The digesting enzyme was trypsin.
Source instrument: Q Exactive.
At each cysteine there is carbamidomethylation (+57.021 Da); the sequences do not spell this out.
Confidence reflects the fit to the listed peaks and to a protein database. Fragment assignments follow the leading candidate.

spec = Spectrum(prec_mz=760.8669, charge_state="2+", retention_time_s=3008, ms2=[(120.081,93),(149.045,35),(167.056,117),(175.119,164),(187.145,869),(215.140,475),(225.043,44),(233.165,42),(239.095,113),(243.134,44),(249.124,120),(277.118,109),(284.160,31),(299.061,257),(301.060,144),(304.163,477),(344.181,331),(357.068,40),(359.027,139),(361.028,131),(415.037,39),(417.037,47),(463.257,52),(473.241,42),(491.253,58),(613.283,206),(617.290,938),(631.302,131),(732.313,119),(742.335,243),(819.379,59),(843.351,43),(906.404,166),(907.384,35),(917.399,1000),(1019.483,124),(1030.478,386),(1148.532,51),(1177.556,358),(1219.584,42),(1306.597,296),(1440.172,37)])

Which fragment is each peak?
y1 = 175.12, y2 = 304.16, y5 = 617.29, y6 = 732.31, y8 = 917.40, y9 = 1030.48, y10 = 1177.56, y11 = 1306.60, b2 = 215.14, b3 = 344.18, b4 = 491.25, y7-NH3 = 843.35, b4-H2O = 473.24, a2 = 187.15, a4 = 463.26, int. IE = 243.13, int. EF-CO = 249.12, int. EF = 277.12, Imm-F = 120.08

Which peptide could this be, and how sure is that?
TIEFLGQDPTDER [confident]

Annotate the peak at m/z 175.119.
Ion y1 is the peak at m/z 175.119: the last residue (R), charge 1+.